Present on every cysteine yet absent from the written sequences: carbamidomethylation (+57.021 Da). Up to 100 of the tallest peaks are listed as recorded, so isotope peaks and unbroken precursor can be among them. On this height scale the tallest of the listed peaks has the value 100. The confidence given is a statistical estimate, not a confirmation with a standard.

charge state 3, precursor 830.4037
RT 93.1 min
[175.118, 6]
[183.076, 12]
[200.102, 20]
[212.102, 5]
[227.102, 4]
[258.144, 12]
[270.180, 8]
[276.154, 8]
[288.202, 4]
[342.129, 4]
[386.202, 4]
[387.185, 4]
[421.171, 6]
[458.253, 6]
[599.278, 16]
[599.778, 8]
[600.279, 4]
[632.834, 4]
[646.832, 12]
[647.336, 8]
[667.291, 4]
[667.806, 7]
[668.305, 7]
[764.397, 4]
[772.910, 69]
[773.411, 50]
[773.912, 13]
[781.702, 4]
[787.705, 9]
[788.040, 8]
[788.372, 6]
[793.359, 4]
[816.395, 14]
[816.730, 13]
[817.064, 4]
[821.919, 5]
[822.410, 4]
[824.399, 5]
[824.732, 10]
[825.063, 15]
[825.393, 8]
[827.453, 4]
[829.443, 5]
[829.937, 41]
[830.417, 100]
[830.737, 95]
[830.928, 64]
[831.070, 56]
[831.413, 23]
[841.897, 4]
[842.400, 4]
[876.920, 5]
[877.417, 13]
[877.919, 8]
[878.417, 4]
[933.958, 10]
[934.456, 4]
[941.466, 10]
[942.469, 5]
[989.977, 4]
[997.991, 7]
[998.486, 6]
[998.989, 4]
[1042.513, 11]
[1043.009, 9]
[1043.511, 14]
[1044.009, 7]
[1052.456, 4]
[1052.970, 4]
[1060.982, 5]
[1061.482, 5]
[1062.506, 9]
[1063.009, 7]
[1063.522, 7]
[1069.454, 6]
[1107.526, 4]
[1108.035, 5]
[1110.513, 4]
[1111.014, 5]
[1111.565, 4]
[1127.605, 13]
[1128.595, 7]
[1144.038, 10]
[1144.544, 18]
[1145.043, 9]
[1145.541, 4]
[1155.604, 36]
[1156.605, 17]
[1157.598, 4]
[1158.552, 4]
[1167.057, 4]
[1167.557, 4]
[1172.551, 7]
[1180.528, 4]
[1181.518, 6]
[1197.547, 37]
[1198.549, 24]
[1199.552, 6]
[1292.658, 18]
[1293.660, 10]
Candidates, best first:
- GVLVGERDDTIHPNYRFDEEK 99%
Elemental formula: C108H165N31O37; Explained intensity: 31%; Bond coverage: 9 of 20; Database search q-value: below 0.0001; Protein: Calpastatin (cast, A0A671UB59); Species: Sparus aurata; Residues the ladder does not order: G1-V2, G5-D9, P13-R16, F17-E19, E20-K21
Assigned peaks:
276.154	y2
667.291	y5
1197.547	y9
599.278	y9 2+
667.806	y10 2+
1060.982	y17 2+
1110.513	y18 2+
1167.057	y19 2+
270.180	b3
941.466	b9
1042.513	b10
1155.604	b11
1292.658	b12
646.832	b12 2+
1107.526	b19 2+
258.144	y2-H2O
387.185	y3-H2O
1180.528	y9-NH3
1158.552	y19-NH3 2+
1127.605	a11
824.399	precursor-H2O 3+
824.732	precursor-NH3 3+
793.359	PNYRFD internal
599.778	y9 2+ isotope
600.279	y9 2+ 2nd isotope
647.336	b12 2+ isotope
668.305	y10 2+ isotope
825.063	precursor-NH3 3+ isotope
825.393	precursor-NH3 3+ 2nd isotope
942.469	b9 isotope
1043.511	b10 isotope
1061.482	y17 2+ isotope
1108.035	b19 2+ isotope
1111.014	y18 2+ isotope
1156.605	b11 isotope
1157.598	b11 2nd isotope
1167.557	y19 2+ isotope
1198.549	y9 isotope
1199.552	y9 2nd isotope
1293.660	b12 isotope

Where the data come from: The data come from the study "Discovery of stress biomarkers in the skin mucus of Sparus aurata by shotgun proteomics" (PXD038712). Biological source: Sparus aurata. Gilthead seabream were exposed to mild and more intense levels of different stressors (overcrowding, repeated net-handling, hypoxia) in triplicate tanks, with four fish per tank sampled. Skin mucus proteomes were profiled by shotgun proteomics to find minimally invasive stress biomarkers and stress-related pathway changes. Recorded for this sample: material: skin mucus; treatment: hypoxia. Enzyme used for proteolysis: trypsin. Measured on Q Exactive.